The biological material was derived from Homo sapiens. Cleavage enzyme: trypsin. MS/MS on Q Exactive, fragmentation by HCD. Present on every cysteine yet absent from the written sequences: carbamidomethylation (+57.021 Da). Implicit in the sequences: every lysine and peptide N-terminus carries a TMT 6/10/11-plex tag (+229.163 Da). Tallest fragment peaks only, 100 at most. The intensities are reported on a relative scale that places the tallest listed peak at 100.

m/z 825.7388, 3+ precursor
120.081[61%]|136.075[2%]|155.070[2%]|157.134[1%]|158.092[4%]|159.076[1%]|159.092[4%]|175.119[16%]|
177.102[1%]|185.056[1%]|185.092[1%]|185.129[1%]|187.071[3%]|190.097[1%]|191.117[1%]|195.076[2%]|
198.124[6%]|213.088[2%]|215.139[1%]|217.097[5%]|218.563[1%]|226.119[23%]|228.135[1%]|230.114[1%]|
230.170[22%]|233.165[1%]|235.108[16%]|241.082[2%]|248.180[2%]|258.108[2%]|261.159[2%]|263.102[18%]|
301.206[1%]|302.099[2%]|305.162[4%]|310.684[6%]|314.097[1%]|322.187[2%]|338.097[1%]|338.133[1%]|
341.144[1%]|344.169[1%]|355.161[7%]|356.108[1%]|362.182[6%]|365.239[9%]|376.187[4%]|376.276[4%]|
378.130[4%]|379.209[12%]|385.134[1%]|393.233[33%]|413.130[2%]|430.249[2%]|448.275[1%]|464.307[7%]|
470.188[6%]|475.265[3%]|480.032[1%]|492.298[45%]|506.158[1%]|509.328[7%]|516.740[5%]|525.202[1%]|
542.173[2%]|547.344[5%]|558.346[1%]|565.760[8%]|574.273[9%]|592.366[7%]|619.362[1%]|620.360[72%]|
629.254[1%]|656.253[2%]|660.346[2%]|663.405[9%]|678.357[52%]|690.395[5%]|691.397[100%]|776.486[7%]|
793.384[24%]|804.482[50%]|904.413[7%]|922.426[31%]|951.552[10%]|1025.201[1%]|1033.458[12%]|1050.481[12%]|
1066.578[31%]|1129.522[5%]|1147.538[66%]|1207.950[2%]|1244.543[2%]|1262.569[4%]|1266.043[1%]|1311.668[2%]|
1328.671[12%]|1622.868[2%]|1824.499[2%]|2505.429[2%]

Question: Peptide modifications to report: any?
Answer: No, nothing to report.

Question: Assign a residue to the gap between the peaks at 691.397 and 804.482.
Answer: For a gap of 113.085, the match is leucine or isoleucine (L/I), with residue mass 113.084.

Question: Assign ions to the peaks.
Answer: imm(F) = 120.081 | imm(Y) = 136.075 | int(AL-CO) = 157.134 | y1-NH3 = 158.092 | int(GE-CO) = 159.076 | y1 = 175.119 | int(DP-CO) = 185.092 | int(AL) = 185.129 | int(GE) = 187.071 | int(PQ-CO) = 198.124 | int(DP) = 213.088 | int(PQ) = 226.119 | int(VQ) = 228.135 | int(QE-CO) = 230.114 | tag ion = 230.170 | int(LF-CO) = 233.165 | int(FD-CO) = 235.108 | int(QE) = 258.108 | int(LF) = 261.159 | int(FD) = 263.102 | int(EDG) = 302.099 | y2-NH3 = 305.162 | y2 = 322.187 | int(DPQ) = 341.144 | int(PQE) = 355.161 | y3-NH3 = 362.182 | a1 = 365.239 | int(LFD) = 376.187 | int(DFD) = 378.130 | y3 = 379.209 | b1 = 393.233 | a2 = 464.307 | int(DPQE) = 470.188 | y4-NH3 = 475.265 | b2 = 492.298 | y9-H2O^2 = 516.740 | int(FDFD) = 525.202 | y10-NH3^2 = 565.760 | y10^2 = 574.273 | a3 = 592.366 | b3 = 620.360 | int(PQEDGE) = 656.253 | y6-H2O = 660.346 | a4 = 663.405 | y6 = 678.357 | b4 = 691.397 | a5 = 776.486 | y7 = 793.384 | b5 = 804.482 | y8-H2O = 904.413 | y8 = 922.426 | b6 = 951.552 | y9-NH3 = 1033.458 | y9 = 1050.481 | b7 = 1066.578 | y10-H2O = 1129.522 | y10 = 1147.538 | y11-H2O = 1244.543 | y11 = 1262.569 | b9 = 1328.671

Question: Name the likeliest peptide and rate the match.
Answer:
#1 YVQALFDFDPQEDGELGFR (very strong, 99%)